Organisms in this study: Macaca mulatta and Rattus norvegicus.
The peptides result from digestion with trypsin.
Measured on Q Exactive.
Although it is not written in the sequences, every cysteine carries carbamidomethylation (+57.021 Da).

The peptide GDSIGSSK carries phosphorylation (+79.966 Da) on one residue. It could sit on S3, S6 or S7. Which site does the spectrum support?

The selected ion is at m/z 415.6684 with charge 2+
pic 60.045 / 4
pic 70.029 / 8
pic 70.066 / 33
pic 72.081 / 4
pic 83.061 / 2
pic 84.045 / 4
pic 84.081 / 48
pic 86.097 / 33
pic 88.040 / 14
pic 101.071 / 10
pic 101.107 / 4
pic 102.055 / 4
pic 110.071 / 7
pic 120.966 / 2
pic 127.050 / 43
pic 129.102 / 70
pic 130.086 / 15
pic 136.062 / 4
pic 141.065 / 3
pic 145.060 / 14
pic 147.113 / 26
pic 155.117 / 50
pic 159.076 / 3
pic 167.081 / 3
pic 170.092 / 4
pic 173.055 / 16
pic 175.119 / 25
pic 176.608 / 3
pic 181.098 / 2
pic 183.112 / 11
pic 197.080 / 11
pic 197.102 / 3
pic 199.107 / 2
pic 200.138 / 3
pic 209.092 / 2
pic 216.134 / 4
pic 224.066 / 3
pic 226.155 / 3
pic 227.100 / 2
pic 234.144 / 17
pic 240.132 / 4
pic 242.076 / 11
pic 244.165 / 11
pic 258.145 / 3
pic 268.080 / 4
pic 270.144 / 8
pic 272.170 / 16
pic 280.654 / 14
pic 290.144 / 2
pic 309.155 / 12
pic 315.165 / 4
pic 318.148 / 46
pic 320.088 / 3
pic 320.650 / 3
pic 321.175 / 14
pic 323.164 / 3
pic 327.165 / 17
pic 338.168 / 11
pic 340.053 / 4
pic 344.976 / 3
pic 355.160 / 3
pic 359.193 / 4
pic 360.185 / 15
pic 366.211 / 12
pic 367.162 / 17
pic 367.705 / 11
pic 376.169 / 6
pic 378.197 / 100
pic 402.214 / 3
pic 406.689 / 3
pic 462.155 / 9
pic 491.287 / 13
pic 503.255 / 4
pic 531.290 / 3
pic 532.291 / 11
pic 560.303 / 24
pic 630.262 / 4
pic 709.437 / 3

On the basis of y3 at 321.175, b3 at 340.053 and y4 at 378.197, the site that fits is S3, not S6. It is S3, and not S7, that fits y2 at 234.144, y3 at 321.175 and y4 at 378.197. Site assignment: S3 (GDS[Phospho]IGSSK).

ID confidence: 0.99
Peaks accounted for: 147.11 y1; 234.14 y2; 321.18 y3; 378.20 y4; 173.06 b2; 340.05 b3; 129.10 y1-H2O; 130.09 y1-NH3; 216.13 y2-H2O; 360.19 y4-H2O; 560.30 y6-H3PO4; 280.65 y6-H3PO4++; 338.17 y7-H3PO4++; 242.08 b3-H3PO4; 355.16 b4-H3PO4; 145.06 a2; 240.13 internal-IGS-H2O; 258.15 internal-IGS; 60.05 Imm-S; 84.08 Imm-K-NH3; 86.10 Imm-L/I; 88.04 Imm-D; 101.11 Imm-K